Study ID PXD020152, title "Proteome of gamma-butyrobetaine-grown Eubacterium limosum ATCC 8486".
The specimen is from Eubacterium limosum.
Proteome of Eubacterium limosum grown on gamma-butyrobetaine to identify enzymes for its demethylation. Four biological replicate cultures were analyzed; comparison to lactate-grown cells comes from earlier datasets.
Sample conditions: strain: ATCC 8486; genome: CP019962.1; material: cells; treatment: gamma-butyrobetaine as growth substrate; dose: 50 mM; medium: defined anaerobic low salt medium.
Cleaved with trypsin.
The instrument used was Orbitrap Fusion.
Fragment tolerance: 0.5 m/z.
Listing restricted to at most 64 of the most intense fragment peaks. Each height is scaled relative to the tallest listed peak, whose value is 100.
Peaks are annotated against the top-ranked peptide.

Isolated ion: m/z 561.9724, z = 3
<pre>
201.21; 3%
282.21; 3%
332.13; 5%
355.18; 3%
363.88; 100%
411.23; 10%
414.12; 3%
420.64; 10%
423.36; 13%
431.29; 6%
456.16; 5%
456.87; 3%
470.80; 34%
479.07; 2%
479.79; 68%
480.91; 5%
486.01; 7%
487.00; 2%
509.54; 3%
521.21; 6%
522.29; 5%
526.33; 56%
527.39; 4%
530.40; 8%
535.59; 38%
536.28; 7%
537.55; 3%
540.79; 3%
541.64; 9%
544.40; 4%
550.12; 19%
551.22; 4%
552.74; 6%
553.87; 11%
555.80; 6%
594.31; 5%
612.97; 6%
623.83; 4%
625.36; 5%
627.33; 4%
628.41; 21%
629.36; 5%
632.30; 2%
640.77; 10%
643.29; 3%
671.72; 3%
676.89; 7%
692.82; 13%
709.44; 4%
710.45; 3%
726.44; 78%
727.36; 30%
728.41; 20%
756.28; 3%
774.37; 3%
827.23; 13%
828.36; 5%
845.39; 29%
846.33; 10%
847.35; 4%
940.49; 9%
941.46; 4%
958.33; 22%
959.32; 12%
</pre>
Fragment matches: 332.13: y3+; 431.29: y4+; 530.40: y5+; 726.44: y7+; 363.88: y7++; 420.64: y8++; 628.41: y12++; 692.82: y13++; 544.40: b5+; 643.29: b6+; 774.37: b7+; 845.39: b8+; 423.36: b8++; 958.33: b9+; 479.79: b9++; 627.33: b12++; 676.89: b13++; 709.44: y7-NH3+; 282.21: b3-H2O+; 411.23: b4-H2O+; 526.33: b5-H2O+; 625.36: b6-H2O+; 756.28: b7-H2O+; 940.49: b9-H2O+; 470.80: b9-H2O++; 201.21: a2+; 527.39: b5-H2O+ 13C; 727.36: y7+ 13C; 846.33: b8+ 13C; 941.46: b9-H2O+ 13C; 959.32: b9+ 13C
Best candidate: EVAEDVMAIPVVVGQK, firm, 99%
Mods: none | Precursor mass error: +2.4 ppm | Explained intensity: 71% | Cleavages seen: 10 of 15 | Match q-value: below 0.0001 | Protein match: Proline--tRNA ligase (proS, A0AAC9W351) | Residues: 189-204 | Order not shown by the fragments: E1-A3, P10-V11, G14-K16